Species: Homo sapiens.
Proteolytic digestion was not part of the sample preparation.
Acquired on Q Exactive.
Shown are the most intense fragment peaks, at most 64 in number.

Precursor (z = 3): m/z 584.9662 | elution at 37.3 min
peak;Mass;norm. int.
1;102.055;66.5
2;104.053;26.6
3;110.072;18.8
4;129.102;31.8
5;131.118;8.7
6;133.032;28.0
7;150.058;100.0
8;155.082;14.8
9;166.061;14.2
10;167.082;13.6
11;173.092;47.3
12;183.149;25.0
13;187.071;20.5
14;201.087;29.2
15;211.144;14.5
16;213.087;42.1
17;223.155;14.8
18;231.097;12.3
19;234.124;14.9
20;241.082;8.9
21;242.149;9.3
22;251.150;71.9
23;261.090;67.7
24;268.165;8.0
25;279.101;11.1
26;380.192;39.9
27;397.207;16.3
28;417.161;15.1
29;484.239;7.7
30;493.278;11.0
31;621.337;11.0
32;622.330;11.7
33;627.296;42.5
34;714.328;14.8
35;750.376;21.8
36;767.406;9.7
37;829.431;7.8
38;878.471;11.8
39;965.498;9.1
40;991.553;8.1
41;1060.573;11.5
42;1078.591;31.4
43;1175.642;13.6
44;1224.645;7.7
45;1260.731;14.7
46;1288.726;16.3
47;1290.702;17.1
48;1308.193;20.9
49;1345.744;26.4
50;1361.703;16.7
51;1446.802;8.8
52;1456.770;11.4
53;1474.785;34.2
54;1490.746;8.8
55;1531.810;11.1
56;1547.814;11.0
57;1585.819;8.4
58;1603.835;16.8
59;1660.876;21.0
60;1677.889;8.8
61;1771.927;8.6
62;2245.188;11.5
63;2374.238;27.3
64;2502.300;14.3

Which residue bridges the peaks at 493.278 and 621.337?
The peaks are 128.059 apart, matching glutamine (Q) with residue mass 128.059.

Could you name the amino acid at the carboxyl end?
Methionine, symbol M.

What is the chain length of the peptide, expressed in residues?
It has 15 residues.

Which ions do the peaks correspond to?
150.058 → y1
279.101 → y2
251.150 → b2
380.192 → b3
493.278 → b4
621.337 → b5
750.376 → b6
878.471 → b7
991.553 → b8
1078.591 → b9
1175.642 → b10
1288.726 → b11
1345.744 → b12
1474.785 → b13
1603.835 → b14
261.090 → y2-H2O
1060.573 → b9-H2O
1456.770 → b13-H2O
1585.819 → b14-H2O
223.155 → a2
1260.731 → a11
1446.802 → a13
183.149 → internal PL-CO
187.071 → internal GE
211.144 → internal PL
242.149 → internal LQ
268.165 → internal PLG
397.207 → internal PLGE
102.055 → imm. E
104.053 → imm. M
110.072 → imm. H

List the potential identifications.
LHELQEKLSPLGEEM
Chance of being right: 99%

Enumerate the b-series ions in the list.
b2, b3, b4, b5, b6, b7, b8, b9, b10, b11, b12, b13 and b14.

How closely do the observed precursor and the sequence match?
The theoretical m/z is 584.9661, which gives an error of +0.2 ppm.

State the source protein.
Apolipoprotein A-I (APOA1, P02647), residues 158 to 172.

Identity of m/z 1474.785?
The ion b13 gives the peak at m/z 1474.785; it corresponds to the first 13 residues (LHELQEKLSPLGE), charge 1+.